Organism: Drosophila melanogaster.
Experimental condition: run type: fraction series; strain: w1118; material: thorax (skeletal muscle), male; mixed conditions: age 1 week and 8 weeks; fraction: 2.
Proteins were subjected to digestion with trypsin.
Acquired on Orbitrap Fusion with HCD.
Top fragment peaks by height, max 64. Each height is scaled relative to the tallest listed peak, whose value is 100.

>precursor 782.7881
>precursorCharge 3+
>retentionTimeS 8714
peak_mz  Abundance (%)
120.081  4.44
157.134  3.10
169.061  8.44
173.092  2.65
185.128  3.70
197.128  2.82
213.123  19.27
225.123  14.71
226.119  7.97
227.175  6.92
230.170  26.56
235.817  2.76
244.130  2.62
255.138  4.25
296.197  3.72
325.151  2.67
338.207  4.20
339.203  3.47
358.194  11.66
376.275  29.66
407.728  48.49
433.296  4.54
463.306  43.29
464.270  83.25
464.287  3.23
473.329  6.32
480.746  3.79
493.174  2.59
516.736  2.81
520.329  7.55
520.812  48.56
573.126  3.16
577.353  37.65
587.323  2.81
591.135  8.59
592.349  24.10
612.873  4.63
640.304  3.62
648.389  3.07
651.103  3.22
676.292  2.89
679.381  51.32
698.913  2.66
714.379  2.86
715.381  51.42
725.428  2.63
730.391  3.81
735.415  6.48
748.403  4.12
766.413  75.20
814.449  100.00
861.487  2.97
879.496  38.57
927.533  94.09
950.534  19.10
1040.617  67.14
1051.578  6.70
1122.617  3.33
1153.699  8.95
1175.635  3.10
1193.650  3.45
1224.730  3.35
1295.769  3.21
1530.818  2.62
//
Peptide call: [+229.1629]-EVEQVIIIAATALSSESK[+229.1629]
Assignment confidence: confident, 99%
Intensity explained: 64% | Precursor neutral mass: 2345.342 Da | Residues the ladder does not order: E1-E3
Marked peaks: 157.134 is int. IA-CO, 173.092 is int. AT, 185.128 is int. IA, 226.119 is int. AAT-H2O, 227.175 is int. II, 230.170 is intact tag, 244.130 is int. AAT, 376.275 is y1, 463.306 is y2, 587.323 is b3, 592.349 is y3, 679.381 is y4, 715.381 is b4, 748.403 is y5-H2O, 766.413 is y5, 814.449 is b5, 861.487 is y6-H2O, 879.496 is y6, 927.533 is b6, 950.534 is y7, 1040.617 is b7, 1051.578 is y8, 1122.617 is y9, 1153.699 is b8, 1175.635 is y10-H2O, 1193.650 is y10, 1224.730 is b9, 1295.769 is b10